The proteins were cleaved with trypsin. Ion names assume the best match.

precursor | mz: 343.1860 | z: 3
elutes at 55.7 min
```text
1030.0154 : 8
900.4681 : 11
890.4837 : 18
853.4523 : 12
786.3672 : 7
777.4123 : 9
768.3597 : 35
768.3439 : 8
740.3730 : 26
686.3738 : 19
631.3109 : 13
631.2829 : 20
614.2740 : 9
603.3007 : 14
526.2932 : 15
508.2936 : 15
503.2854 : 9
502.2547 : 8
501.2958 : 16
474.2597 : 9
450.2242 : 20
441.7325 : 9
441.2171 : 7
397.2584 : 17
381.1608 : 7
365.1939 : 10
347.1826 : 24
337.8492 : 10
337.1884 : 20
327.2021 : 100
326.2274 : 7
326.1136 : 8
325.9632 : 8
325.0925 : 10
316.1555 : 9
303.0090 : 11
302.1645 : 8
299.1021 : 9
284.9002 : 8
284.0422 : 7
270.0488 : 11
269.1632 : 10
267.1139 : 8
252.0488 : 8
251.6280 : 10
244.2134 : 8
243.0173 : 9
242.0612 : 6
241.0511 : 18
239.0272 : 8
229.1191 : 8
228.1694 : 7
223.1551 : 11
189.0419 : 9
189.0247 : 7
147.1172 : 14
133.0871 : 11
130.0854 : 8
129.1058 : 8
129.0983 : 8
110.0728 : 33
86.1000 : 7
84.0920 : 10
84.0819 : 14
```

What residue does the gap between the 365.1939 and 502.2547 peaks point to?
Peak-to-peak difference 137.0608; matches histidine (H), residue mass 137.0589.

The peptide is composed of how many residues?
8 amino acid residues.

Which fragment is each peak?
imm K-NH3	84.0819
imm H	110.0728
y1-NH3	130.0854
a2	223.1551
b4^2	251.6280
b5^2	316.1555
p-H2O^3	337.1884
b3-H2O	347.1826
b3	365.1939
y3	397.2584
b7^2	441.2171
a4	474.2597
b4	502.2547
y4-H2O	508.2936
y4	526.2932
a5	603.3007
b5-NH3	614.2740
b5	631.2829
b6	768.3597
y6	777.4123
y7	890.4837

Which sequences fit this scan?
HLNHEHLK
ID confidence: confident, 99%

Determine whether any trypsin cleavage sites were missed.
No.

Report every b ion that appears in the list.
b3, b4, b5, b6 and b7.

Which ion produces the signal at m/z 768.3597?
m/z 768.3597 is identified as b6, representing the first 6 residues (HLNHEH), charge 1+.

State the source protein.
GlutamylGlutaminyl-tRNA synthetase (gltX2, O25360, Helicobacter pylori), residues 299 to 306.